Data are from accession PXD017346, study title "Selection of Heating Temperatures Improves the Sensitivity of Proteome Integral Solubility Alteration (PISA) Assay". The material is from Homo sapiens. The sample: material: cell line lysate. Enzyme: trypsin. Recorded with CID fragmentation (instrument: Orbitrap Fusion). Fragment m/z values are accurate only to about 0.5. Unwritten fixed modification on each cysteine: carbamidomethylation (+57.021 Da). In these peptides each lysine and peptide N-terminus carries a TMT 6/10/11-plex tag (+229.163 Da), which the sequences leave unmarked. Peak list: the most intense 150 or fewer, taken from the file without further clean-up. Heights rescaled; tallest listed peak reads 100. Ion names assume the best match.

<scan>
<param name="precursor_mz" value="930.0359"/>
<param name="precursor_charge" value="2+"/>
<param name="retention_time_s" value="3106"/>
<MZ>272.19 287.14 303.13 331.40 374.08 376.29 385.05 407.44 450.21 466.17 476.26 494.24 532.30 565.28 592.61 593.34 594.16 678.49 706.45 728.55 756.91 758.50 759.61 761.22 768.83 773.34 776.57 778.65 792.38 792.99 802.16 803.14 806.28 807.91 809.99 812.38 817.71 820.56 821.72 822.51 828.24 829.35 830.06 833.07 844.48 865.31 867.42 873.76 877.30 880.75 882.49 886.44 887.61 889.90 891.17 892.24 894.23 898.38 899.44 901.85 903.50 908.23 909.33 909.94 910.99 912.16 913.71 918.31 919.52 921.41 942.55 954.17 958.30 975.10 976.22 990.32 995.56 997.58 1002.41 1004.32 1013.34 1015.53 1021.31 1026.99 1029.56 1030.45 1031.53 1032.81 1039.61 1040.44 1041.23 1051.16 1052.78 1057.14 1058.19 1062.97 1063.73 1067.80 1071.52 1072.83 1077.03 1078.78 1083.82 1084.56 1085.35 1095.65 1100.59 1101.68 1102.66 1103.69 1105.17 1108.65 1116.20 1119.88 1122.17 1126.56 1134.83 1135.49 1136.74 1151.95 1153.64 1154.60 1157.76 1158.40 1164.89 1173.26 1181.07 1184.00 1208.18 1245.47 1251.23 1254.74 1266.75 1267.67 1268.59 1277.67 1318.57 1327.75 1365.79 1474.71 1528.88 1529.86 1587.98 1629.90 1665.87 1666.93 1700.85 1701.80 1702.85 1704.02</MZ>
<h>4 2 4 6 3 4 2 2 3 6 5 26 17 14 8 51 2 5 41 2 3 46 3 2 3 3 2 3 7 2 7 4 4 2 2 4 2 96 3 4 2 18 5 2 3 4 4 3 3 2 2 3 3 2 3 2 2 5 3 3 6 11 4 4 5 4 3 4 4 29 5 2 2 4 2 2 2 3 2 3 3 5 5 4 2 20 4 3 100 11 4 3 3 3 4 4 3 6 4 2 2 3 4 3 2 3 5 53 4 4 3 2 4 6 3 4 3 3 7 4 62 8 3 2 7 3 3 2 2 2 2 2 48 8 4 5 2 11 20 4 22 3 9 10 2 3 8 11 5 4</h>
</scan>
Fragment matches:
ion	m/z
y2	272.19
y4	532.30
y6	758.50
y7	829.35
y8	942.55
y9	1039.61
y10	1153.64
y11	1266.75
y12	1365.79
y13	1528.88
b2	494.24
b3	593.34
b4	706.45
b5	820.56
b7	1030.45
b8	1101.68
b10	1327.75
b12	1587.98
b2-H2O	476.26
b13-H2O	1666.93
a3	565.28
a4	678.49
b3+i	594.16
y6+i	759.61
b5+i	821.72
b7+i	1031.53
y9+i	1040.44
b8+i	1102.66
y10+i	1154.60
y11+i	1267.67
y13+i	1529.86
Call: TYVLNPLAPEFIPR
Probability correct: 99%
Other candidates: none
Calculated mass: 1858.0556 Da; Explained intensity: 61%; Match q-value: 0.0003; Protein's organism: Homo sapiens; Order not fixed by the main ion series: P9-E10, F11-I12, P13-R14